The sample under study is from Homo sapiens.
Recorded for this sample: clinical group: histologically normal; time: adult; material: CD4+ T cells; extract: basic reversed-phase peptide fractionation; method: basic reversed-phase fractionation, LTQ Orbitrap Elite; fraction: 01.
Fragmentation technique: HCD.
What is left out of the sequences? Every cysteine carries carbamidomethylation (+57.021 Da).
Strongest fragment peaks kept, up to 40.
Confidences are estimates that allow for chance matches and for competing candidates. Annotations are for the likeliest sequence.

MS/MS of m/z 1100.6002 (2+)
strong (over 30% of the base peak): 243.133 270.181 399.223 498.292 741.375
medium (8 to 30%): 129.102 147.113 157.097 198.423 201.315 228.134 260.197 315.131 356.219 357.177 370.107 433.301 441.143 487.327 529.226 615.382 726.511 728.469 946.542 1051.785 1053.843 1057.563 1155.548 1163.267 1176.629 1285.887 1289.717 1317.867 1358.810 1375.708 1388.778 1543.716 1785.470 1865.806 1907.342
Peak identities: 147.113 [y1+]; 260.197 [y2+]; 487.327 [y4+]; 615.382 [y5+]; 728.469 [y6+]; 946.542 [y8+]; 1176.629 [y10+]; 1289.717 [y11+]; 1388.778 [y12+]; 157.097 [b1+]; 270.181 [b2+]; 399.223 [b3+]; 498.292 [b4+]; 741.375 [b6+]; 1057.563 [y9-H2O+]; 129.102 [a1+]; 228.134 [internal NL]; 243.133 [internal LE]; 315.131 [internal NEA]
ID: (+43.01)-ILEVNEAVLTESMIQNLIK - very strong, 99%
PTMs: carbamylation on the N-terminus | Source protein: Protein diaphanous homolog 1 (DIAPH1, O60610) | Protein positions: 878-896 | Species: Homo sapiens